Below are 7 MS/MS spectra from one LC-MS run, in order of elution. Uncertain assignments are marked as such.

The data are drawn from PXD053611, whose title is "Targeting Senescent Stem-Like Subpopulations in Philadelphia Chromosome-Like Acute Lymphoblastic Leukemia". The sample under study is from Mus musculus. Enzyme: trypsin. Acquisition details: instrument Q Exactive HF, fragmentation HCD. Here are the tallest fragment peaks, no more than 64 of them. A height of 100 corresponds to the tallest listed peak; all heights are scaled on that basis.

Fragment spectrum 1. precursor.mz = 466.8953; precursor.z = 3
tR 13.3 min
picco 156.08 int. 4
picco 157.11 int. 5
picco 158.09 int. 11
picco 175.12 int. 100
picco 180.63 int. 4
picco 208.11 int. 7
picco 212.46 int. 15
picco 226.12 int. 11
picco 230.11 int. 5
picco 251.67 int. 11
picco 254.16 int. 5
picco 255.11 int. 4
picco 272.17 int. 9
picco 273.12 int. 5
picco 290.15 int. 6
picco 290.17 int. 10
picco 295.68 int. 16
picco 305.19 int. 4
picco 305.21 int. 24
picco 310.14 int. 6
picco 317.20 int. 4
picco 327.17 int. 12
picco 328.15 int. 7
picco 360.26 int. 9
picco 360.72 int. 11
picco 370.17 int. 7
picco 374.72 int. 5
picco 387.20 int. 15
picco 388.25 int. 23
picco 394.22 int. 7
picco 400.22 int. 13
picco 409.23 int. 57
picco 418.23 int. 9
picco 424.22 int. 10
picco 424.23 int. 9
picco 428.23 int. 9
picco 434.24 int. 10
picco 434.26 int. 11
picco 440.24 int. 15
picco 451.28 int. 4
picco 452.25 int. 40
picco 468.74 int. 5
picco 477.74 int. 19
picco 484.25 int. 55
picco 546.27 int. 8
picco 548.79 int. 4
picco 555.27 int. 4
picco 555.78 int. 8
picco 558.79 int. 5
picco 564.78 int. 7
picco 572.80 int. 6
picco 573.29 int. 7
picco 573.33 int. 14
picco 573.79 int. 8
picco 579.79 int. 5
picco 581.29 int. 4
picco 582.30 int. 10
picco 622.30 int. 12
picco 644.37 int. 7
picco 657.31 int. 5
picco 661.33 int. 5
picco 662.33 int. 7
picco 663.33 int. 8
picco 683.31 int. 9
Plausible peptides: {"[+304.2071]-ERASS[+79.9663]PPDR": "98%"}
Source protein: Arginine and glutamate-rich protein 1 (Arglu1, Q3UL36); Taxon: Mus musculus
Fragment matches: y(1) (175.12) | y(2) (290.15) | y(3) (387.20) | y(4) (484.25) | b(1) (434.26) | b(2)^2 (295.68) | b(4)^2 (374.72) | b(7)^2 (555.27) | y(1)-H2O (157.11) | y(1)-NH3 (158.09) | y(2)-NH3 (273.12) | y(3)-NH3 (370.17) | b(2)-NH3 (573.33) | b(3)-NH3 (644.37) | b(5)-H3PO4^2 (409.23) | parent-H3PO4^3 (434.24) | int. PPD (310.14) | tag ion (305.21)

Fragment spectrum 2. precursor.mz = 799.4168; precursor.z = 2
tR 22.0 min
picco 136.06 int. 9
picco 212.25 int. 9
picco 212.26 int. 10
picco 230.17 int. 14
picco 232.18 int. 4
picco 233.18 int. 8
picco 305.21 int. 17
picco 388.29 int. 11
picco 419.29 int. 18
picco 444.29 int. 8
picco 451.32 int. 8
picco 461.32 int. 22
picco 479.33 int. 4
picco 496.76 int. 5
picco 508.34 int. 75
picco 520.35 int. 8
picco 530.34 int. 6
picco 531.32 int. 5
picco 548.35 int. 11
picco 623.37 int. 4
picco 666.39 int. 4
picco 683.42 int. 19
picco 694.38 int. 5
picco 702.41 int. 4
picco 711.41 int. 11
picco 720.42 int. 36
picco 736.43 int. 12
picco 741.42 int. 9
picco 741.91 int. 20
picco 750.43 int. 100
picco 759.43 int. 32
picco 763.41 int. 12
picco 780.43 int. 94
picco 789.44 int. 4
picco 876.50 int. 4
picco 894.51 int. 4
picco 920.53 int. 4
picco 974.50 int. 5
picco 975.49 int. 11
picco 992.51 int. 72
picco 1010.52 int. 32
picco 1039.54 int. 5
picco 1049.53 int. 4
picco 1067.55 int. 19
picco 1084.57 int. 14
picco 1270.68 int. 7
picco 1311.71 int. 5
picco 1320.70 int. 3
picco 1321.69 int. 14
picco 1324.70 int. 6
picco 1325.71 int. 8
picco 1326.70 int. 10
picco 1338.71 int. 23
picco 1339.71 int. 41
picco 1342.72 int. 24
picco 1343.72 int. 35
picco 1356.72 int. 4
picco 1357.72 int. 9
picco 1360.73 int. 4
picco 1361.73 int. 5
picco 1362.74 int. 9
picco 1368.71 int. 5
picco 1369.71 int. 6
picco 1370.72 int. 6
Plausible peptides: {"[+304.2071]-RSYS[+79.9663]PDGK[+304.2071]": "99%"}
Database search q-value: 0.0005
Fragment matches: y(1) (451.32) | y(2) (508.34) | y(3) (623.37) | y(4) (720.42) | b(1) (461.32) | b(2) (548.35) | b(3) (711.41) | y(4)-H2O (702.41) | y(5)-H3PO4 (789.44) | y(7)-H3PO4 (1039.54) | b(2)-H2O (530.34) | b(2)-NH3 (531.32) | b(3)-NH3 (694.38) | b(4)-H3PO4 (780.43) | b(6)-H3PO4 (992.51) | b(6)-H3PO4^2 (496.76) | b(7)-H3PO4 (1049.53) | a(2) (520.35) | a(3) (683.42) | parent-H3PO4^2 (750.43) | tag ion (305.21)

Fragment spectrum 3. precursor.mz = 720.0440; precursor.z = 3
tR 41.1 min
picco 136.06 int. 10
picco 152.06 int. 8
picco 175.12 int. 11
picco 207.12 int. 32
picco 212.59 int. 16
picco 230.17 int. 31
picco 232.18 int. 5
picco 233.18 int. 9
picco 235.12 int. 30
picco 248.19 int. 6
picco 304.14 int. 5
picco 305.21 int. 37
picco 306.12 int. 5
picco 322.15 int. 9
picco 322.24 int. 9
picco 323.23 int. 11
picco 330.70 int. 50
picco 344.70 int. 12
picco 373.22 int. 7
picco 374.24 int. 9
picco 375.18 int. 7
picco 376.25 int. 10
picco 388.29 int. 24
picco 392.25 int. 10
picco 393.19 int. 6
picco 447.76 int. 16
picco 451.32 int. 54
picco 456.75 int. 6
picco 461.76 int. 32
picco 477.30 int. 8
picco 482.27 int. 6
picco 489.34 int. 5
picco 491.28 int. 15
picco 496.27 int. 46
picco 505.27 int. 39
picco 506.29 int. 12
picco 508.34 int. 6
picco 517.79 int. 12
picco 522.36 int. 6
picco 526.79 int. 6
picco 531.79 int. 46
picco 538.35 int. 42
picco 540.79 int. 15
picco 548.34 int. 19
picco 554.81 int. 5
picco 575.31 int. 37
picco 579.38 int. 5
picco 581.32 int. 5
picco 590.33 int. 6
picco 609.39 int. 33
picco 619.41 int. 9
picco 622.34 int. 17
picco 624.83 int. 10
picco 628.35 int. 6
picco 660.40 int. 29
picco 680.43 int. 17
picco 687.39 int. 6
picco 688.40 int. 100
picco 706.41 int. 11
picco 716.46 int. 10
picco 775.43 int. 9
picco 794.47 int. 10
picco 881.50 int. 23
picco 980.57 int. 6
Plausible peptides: {"[+304.2071]-SNS[+79.9663]LPHSAVSNAASK[+304.2071]": "98%"}
Fragment matches: y(1) (451.32) | y(2) (538.35) | y(3) (609.39) | y(4) (680.43) | y(5) (794.47) | y(6) (881.50) | y(7) (980.57) | b(1) (392.25) | b(2) (506.29) | y(7)-NH3^2 (482.27) | y(8)-NH3^2 (517.79) | b(3)-H3PO4 (575.31) | b(4)-H3PO4 (688.40) | b(6)-H3PO4^2 (461.76) | b(7)-H3PO4^2 (505.27) | b(8)-H3PO4^2 (540.79) | b(9)-H3PO4^2 (590.33) | int. PH-CO (207.12) | int. PH (235.12) | int. PHS-H2O (304.14) | int. PHS (322.15) | int. PHSA (393.19) | tag ion (305.21)

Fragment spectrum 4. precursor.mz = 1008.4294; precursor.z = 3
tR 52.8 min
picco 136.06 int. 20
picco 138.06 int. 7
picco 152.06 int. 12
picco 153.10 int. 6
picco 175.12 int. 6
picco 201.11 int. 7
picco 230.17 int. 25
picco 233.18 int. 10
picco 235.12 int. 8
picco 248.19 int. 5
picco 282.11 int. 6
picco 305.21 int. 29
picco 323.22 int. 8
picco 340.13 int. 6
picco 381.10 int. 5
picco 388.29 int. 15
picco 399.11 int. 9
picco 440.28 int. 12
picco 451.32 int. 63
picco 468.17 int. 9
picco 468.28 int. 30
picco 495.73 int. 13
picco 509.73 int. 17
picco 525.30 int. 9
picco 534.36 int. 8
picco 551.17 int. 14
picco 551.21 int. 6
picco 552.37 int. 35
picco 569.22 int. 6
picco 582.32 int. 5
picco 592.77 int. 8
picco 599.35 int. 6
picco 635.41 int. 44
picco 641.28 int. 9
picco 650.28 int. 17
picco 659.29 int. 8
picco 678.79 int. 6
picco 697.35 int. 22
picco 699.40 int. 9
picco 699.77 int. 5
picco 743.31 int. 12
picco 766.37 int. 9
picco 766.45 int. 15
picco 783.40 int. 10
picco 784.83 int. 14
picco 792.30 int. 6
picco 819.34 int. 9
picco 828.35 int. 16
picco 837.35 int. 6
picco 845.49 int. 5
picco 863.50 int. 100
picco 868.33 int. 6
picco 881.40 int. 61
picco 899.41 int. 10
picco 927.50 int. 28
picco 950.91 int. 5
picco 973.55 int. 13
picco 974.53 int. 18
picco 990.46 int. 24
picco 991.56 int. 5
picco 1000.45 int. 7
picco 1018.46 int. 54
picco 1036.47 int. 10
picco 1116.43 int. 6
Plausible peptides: {"[+304.2071]-YGGDS[+79.9663]DHPSDGETS[+79.9663]VQPMM[+15.9949]TK[+304.2071]": "40%", "[+304.2071]-YGGDS[+79.9663]DHPS[+79.9663]DGETSVQPMM[+15.9949]TK[+304.2071]": "30%", "[+304.2071]-YGGDS[+79.9663]DHPSDGET[+79.9663]SVQPMM[+15.9949]TK[+304.2071]": "20%"}
Source protein: Microprocessor complex subunit DGCR8 (Dgcr8, Q9EQM6); Taxon: Mus musculus
Fragment matches under the best match: y(1) (451.32) | y(2) (552.37) | y(3) (699.40) | y(5) (927.50) | b(1) (468.28) | b(2) (525.30) | b(3) (582.32) | b(4) (697.35) | b(7) (1116.43) | y(2)-H2O (534.36) | y(3)-CH4SO (635.41) | y(4)-CH4SO (766.45) | y(5)-CH4SO (863.50) | y(6)-CH4SO (991.56) | b(5)-H3PO4 (766.37) | b(6)-H3PO4 (881.40) | b(7)-H3PO4 (1018.46) | b(7)-H3PO4^2 (509.73) | b(10)-H3PO4^2 (659.29) | b(12)-H2O^2 (792.30) | a(1) (440.28) | tag ion (305.21)

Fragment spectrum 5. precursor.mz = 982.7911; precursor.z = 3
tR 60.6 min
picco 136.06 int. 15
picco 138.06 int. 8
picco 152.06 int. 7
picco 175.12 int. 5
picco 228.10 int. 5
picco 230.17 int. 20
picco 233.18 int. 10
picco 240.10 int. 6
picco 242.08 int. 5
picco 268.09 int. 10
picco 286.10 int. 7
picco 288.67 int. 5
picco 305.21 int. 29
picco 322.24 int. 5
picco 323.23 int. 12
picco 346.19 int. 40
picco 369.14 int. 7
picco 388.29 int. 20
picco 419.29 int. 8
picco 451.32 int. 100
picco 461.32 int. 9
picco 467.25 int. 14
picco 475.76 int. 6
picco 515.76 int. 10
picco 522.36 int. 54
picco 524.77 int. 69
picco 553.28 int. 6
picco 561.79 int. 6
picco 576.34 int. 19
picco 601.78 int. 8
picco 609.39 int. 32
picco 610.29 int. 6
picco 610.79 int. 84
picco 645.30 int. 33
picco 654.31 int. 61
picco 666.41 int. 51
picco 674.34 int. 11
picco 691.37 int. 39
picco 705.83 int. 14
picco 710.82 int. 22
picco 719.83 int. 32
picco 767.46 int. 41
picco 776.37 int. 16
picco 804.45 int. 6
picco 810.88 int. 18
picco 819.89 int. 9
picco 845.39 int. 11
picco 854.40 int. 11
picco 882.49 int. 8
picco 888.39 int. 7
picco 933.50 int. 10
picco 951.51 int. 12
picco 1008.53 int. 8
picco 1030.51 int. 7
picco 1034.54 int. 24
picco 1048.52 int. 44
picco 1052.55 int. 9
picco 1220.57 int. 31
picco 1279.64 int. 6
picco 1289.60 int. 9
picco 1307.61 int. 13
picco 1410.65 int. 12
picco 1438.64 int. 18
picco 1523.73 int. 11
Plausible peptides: {"[+304.2071]-RDDIEDGDSMISSATS[+79.9663]DTGSAK[+304.2071]": "50%", "[+304.2071]-RDDIEDGDSMIS[+79.9663]SATSDTGSAK[+304.2071]": "30%", "[+304.2071]-RDDIEDGDSMISS[+79.9663]ATSDTGSAK[+304.2071]": "10%"}
Source protein: Protein polybromo-1 (Pbrm1, Q8BSQ9); Taxon: Mus musculus
Fragment matches under the best match: y(1) (451.32) | y(2) (522.36) | y(3) (609.39) | y(4) (666.41) | y(5) (767.46) | y(6) (882.49) | b(1) (461.32) | b(2) (576.34) | b(2)^2 (288.67) | b(3) (691.37) | b(3)^2 (346.19) | b(4) (804.45) | b(5) (933.50) | b(5)^2 (467.25) | b(6) (1048.52) | b(6)^2 (524.77) | b(7)^2 (553.28) | b(8) (1220.57) | b(8)^2 (610.79) | b(9) (1307.61) | b(9)^2 (654.31) | b(10) (1438.64) | b(10)^2 (719.83) | b(11)^2 (776.37) | b(12)^2 (819.89) | y(7)-H3PO4 (951.51) | y(8)-H3PO4 (1052.55) | b(3)-NH3 (674.34) | b(6)-H2O (1030.51) | b(6)-H2O^2 (515.76) | b(8)-H2O^2 (601.78) | b(9)-H2O (1289.60) | b(9)-H2O^2 (645.30) | b(10)-H2O^2 (710.82) | b(12)-H2O^2 (810.88) | b(13)-H2O^2 (854.40) | a(10) (1410.65) | tag ion (305.21)

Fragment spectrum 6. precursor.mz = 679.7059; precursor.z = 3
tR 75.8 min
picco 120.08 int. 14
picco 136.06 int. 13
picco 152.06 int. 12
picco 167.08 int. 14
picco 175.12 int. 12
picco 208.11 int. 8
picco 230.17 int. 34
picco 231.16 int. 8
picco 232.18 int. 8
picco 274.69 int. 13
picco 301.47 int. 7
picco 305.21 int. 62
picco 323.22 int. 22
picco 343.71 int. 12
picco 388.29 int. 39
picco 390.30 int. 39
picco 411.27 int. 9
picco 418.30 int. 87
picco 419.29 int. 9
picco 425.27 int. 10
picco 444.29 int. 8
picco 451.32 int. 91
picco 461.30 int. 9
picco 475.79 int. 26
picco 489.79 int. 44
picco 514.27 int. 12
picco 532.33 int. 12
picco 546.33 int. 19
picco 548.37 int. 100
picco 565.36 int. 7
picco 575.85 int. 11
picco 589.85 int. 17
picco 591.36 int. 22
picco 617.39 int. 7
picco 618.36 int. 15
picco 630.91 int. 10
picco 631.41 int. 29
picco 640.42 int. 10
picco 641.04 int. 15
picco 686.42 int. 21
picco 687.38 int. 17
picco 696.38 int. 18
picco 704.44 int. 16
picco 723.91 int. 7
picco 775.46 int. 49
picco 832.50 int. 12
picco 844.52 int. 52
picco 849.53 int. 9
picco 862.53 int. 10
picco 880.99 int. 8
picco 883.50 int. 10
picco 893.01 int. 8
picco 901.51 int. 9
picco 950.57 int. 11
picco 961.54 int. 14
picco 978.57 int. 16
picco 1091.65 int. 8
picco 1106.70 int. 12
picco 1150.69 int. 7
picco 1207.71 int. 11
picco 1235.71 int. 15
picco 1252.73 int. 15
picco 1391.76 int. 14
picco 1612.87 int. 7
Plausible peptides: {"[+304.2071]-RFIQELSGSS[+79.9663]PK[+304.2071]": "95%"}
Source protein: Activator protein 4 (Tfap4, Q9JIZ5); Taxon: Mus musculus
Fragment matches: y(1) (451.32) | y(2) (548.37) | y(2)^2 (274.69) | b(1)^2 (231.16) | b(4) (849.53) | b(4)^2 (425.27) | b(5) (978.57) | b(5)^2 (489.79) | b(6) (1091.65) | b(6)^2 (546.33) | b(7)^2 (589.85) | b(8) (1235.71) | b(8)^2 (618.36) | y(3)-H3PO4 (617.39) | b(2)-NH3 (591.36) | b(3)-NH3 (704.44) | b(4)-NH3 (832.50) | b(5)-NH3 (961.54) | b(10)-H3PO4 (1391.76) | b(10)-H3PO4^2 (696.38) | a(5) (950.57) | a(8) (1207.71) | imm. F (120.08) | tag ion (305.21)

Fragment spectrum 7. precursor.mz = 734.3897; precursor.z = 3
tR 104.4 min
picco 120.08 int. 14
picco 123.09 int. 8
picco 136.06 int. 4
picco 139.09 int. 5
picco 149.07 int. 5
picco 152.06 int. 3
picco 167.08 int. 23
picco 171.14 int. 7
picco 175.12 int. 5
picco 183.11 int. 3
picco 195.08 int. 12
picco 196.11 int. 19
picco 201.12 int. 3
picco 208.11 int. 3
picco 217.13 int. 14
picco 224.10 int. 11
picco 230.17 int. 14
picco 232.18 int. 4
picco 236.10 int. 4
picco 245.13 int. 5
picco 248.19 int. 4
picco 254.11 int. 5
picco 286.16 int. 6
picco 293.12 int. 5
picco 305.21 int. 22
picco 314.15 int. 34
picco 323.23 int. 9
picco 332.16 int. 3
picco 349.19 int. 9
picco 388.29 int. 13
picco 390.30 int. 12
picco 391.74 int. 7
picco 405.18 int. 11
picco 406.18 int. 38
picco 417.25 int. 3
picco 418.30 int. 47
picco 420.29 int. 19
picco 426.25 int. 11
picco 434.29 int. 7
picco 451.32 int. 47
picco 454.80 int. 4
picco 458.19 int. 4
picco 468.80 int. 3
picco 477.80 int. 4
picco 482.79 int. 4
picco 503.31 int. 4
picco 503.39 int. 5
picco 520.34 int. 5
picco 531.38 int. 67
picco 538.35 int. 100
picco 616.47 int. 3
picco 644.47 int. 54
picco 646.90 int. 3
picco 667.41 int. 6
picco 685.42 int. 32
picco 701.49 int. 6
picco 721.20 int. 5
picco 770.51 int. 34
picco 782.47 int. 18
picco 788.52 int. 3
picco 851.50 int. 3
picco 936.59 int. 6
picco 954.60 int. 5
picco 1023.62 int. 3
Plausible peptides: {"[+304.2071]-LLLGS[+79.9663]PSSLS[+79.9663]PFSK[+304.2071]": "85%", "[+304.2071]-LLLGSPS[+79.9663]SLS[+79.9663]PFSK[+304.2071]": "10%"}
Source protein: BCL11 transcription factor A (Bcl11a, Q9QYE3); Taxon: Mus musculus
Fragment matches under the best match: y(1) (451.32) | y(2) (538.35) | y(3) (685.42) | y(4) (782.47) | y(4)^2 (391.74) | b(1) (418.30) | b(2) (531.38) | b(3) (644.47) | b(4) (701.49) | y(2)-H2O (520.34) | y(3)-H2O (667.41) | y(5)-H3PO4 (851.50) | y(5)-H3PO4^2 (426.25) | y(6)-H3PO4^2 (482.79) | b(5)-H3PO4 (770.51) | b(7)-H3PO4 (954.60) | a(1) (390.30) | a(2) (503.39) | a(3) (616.47) | int. SL-H2O (183.11) | int. SL (201.12) | int. PF-CO (217.13) | int. PF (245.13) | int. PFS-H2O (314.15) | int. PFS (332.16) | imm. F (120.08) | tag ion (305.21)